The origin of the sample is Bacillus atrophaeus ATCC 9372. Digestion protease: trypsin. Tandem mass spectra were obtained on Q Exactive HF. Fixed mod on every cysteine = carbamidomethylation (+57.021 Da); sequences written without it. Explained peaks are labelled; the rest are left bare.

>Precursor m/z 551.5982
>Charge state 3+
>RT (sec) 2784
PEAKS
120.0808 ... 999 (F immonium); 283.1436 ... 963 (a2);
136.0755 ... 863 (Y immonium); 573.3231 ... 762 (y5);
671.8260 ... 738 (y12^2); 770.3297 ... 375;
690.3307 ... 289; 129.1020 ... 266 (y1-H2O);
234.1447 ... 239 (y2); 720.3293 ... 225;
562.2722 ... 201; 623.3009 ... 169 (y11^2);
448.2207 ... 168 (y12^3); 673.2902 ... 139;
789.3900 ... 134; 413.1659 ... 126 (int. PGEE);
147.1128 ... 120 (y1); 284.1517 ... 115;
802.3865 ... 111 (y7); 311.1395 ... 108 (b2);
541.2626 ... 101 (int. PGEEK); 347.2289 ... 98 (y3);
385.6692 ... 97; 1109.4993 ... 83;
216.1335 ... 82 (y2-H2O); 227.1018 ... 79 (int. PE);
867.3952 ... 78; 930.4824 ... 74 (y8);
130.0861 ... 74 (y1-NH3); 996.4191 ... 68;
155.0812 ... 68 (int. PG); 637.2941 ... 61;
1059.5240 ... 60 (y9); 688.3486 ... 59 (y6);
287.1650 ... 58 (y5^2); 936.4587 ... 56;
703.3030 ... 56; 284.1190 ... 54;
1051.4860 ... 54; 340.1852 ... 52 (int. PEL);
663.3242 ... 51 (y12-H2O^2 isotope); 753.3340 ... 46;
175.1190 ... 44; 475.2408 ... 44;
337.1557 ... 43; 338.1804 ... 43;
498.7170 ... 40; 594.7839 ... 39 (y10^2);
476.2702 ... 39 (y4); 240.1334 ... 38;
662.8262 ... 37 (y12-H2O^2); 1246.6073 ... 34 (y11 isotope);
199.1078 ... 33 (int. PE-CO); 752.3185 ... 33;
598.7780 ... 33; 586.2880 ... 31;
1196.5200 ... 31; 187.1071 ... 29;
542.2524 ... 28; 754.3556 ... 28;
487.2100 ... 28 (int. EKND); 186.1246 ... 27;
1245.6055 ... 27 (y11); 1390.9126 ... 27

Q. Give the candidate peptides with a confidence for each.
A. FYPGEEKNDPELSK 0.99